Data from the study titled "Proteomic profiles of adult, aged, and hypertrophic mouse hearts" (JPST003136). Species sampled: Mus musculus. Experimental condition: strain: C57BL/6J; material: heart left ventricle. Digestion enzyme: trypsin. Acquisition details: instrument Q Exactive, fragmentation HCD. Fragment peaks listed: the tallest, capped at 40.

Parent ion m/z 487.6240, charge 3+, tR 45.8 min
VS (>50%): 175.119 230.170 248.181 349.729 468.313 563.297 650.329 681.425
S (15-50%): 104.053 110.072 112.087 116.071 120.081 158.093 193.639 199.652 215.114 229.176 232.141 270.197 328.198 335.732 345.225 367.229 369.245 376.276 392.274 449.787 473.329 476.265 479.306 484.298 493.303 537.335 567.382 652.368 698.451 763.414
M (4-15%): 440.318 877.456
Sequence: [+229.1629]-RVVNISSMLGR
Probability correct: 0.99
Bond coverage: 9 of 10 | Protein: D-beta-hydroxybutyrate dehydrogenase, mitochondrial (Bdh1, Q80XN0) | Location: 189-199 | Measured neutral mass: 1459.850 Da | Termini: one end was not made by the enzyme | Residues whose order the peaks leave open: none
Fragment annotation:
- 175.12: y1+
- 232.14: y2+
- 345.23: y3+
- 476.27: y4+
- 563.30: y5+
- 650.33: y6+
- 763.41: y7+
- 877.46: y8+
- 193.64: b1++
- 698.45: b4+
- 349.73: b4++
- 449.79: b6++
- 493.30: b7++
- 158.09: y1-NH3+
- 215.11: y2-NH3+
- 328.20: y3-NH3+
- 468.31: b2-NH3+
- 567.38: b3-NH3+
- 681.43: b4-NH3+
- 484.30: b7-H2O++
- 104.05: Imm-M
- 112.09: Imm-R-NH3
- 230.17: cleaved tag